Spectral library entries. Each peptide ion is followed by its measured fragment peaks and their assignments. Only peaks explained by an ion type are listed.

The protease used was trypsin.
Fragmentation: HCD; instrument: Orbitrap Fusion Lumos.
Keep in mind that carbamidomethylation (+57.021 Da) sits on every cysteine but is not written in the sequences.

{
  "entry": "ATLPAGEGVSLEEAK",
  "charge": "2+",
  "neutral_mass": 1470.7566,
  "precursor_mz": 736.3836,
  "Mz": [129.1018,130.0858,141.1018,145.0966,147.1123,155.0809,169.0965,173.0914,183.1485,211.1434,218.1492,226.1179,268.1648,282.1800,329.1812,339.2017,347.1914,355.1604,383.2278,412.1821,436.2539,476.2335,511.2502,584.7949,589.3181,593.7999,622.3168,650.3417,676.3493,775.4173,832.4390,961.4805,1000.4905,1018.5016,1071.5295,1089.5389,1168.5818,1186.5907,1299.6769],
  "y": [26,14,112,31,35,52,109,58,14,19,81,58,224,18,29,11,42,104,17,21,12,49,55,37,40,999,15,151,191,42,251,81,18,442,13,303,39,777,23],
  "label": ["y1-H2O","y1-NH3","internal-PA-CO","a2","y1","b2-H2O","internal-PA","b2","internal-LP-CO","internal-LP","y2","internal-PAG","b3-H2O","internal-LPA","y3-H2O","internal-LPAG","y3","internal-PAGE","b4","internal-PAGEG","b5-H2O","y4","internal-PAGEGV","y12-H2O(2+)","y5","y12(2+)","b7-H2O","y13(2+)","y6","y7","y8","y9","y10-H2O","y10","y11-H2O","y11","y12-H2O","y12","y13"]
}
ID confidence: high

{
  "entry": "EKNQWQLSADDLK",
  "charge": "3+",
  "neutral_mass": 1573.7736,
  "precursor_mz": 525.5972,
  "Mz": [147.1123,159.0913,240.1333,260.1961,302.0974,354.1769,375.2227,389.1306,455.2265,482.2323,490.2486,561.2863,602.3076,648.3188,668.3129,743.3925,761.4026,796.3735,872.4337],
  "y": [164,565,118,355,61,61,93,182,92,179,182,276,462,999,159,81,775,110,286],
  "label": ["y1","immonium W","b2-H2O","y2","internal-ADD","b3-H2O","y3","internal-SADD","b7-H2O(2+)","b4-H2O","y4","y5","y10(2+)","y6","b5-H2O","y7-H2O","y7","b6-H2O","y8-NH3"]
}
ID confidence: high